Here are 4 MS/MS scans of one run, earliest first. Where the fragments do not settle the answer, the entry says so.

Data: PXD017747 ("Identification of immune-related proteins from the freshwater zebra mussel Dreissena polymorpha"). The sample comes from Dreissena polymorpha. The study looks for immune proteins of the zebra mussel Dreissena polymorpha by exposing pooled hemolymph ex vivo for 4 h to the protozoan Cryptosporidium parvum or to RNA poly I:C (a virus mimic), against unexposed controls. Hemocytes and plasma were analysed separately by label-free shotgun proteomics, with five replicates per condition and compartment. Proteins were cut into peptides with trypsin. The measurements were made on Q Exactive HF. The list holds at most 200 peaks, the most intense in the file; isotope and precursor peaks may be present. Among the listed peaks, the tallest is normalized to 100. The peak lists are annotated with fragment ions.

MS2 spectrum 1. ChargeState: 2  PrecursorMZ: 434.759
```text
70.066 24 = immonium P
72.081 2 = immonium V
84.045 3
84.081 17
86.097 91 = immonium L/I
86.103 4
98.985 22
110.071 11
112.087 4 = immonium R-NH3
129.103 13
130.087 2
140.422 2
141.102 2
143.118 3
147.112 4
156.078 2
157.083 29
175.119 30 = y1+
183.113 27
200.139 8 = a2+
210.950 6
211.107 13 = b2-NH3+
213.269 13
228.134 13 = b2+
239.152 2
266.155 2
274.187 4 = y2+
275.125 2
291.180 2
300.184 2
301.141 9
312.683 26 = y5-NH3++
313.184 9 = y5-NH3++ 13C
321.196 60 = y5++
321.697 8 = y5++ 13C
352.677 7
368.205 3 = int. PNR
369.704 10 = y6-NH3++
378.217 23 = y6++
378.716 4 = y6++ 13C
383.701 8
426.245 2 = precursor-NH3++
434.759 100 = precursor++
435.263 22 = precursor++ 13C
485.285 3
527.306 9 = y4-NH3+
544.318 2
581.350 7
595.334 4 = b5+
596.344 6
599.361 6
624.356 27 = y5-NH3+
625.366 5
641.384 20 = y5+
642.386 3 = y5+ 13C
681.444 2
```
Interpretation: LNPNRVR
Chance of being right: 40%
Precursor neutral mass: 867.503 Da

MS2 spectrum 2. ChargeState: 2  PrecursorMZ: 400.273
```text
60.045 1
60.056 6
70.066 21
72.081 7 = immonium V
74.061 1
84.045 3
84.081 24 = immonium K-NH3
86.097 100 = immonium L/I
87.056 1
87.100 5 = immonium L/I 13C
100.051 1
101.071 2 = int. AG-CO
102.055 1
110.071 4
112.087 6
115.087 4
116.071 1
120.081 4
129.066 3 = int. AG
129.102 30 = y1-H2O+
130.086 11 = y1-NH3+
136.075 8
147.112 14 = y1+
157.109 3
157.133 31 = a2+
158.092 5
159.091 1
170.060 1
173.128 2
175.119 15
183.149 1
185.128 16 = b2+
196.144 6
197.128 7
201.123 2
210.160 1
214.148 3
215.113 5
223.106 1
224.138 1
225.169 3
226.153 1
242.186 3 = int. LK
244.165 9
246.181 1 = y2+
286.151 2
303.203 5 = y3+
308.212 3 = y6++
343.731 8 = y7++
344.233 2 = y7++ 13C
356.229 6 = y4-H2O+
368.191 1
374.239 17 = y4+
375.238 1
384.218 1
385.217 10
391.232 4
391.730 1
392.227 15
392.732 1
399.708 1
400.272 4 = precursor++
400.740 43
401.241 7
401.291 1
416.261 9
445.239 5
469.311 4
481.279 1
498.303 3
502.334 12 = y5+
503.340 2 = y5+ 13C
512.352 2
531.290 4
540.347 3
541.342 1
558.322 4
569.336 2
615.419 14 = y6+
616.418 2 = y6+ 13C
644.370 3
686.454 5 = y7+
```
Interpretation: LALKAGVK
Chance of being right: 98%
Chemical formula: C37H70N10O9
Explained intensity: 55%
Precursor neutral mass: 798.531 Da
Order taken from the database: none

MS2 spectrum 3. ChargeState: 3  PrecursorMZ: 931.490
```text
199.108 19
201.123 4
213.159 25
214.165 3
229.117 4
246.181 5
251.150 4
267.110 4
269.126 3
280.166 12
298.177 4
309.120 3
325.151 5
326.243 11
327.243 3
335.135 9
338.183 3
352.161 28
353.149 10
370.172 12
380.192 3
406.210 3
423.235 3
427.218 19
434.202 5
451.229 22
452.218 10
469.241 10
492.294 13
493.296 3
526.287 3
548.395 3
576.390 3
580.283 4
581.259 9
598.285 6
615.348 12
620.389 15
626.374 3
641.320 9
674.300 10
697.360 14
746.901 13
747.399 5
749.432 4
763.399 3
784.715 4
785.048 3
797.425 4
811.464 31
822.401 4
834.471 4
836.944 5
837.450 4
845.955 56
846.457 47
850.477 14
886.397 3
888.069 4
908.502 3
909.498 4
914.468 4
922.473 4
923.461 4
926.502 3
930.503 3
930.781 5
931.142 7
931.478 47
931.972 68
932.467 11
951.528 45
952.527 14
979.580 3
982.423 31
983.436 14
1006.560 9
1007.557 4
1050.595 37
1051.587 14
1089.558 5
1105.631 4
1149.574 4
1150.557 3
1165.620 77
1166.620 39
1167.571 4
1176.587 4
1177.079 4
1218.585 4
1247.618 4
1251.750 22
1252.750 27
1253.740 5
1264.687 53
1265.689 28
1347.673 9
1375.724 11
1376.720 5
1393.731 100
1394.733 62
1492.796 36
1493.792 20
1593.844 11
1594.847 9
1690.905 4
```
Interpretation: no peptide assigned
Precursor neutral mass: 2791.448 Da

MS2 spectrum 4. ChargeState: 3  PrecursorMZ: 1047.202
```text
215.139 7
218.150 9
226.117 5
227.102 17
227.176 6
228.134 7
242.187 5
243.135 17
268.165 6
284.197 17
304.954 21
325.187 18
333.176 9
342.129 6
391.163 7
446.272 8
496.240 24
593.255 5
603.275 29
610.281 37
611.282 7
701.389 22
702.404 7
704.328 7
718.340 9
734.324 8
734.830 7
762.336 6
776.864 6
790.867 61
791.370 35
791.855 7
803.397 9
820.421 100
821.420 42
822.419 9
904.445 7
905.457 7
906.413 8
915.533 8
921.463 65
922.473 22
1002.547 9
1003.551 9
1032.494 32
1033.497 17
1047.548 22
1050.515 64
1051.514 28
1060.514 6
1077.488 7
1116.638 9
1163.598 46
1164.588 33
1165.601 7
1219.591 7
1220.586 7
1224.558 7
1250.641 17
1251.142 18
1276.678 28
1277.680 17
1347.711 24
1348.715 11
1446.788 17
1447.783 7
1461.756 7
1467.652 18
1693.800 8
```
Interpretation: no reliable match
Precursor neutral mass: 3138.584 Da